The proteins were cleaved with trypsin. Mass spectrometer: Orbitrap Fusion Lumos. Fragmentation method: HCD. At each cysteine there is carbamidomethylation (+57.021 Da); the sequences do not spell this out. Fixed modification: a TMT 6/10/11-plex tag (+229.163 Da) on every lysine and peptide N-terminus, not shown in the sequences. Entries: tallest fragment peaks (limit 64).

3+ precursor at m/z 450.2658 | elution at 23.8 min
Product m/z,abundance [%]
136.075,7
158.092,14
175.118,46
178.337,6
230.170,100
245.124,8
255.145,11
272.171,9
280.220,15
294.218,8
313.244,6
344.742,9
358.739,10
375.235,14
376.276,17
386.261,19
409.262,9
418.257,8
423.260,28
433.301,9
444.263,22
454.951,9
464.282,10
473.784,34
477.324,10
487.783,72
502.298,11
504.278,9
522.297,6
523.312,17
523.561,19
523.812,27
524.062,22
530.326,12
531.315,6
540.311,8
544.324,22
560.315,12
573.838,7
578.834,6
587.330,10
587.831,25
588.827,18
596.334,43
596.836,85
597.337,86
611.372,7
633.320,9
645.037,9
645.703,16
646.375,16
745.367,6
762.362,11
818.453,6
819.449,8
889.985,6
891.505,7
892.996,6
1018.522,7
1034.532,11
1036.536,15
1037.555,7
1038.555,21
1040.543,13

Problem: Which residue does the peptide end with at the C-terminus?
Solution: That is arginine (R).

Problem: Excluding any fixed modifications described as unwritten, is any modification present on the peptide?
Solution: The answer is no.

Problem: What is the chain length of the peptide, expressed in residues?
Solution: Its length is 7 residues.

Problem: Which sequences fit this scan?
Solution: KEEELSR
Conf.: 99%

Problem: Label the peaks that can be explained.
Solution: whole tag = 230.170, b4++ = 487.783, y1 = 175.118, b3++ = 423.260, b5++ = 544.324, p-H2O+++ = 444.263, y3 = 375.235, y1-NH3 = 158.092, y6 = 762.362, b2++ = 358.739, y5 = 633.320, y4 = 504.278, y2-NH3 = 245.124, b1++ = 294.218, b6-H2O++ = 578.834

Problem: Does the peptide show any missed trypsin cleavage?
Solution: 1 altogether: after K1.

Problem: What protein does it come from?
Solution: Periplakin (PPL, O60437), residues 1339 to 1345 (other genes whose proteins hold it: 1).

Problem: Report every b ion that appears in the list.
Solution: b1, b2, b3, b4 and b5.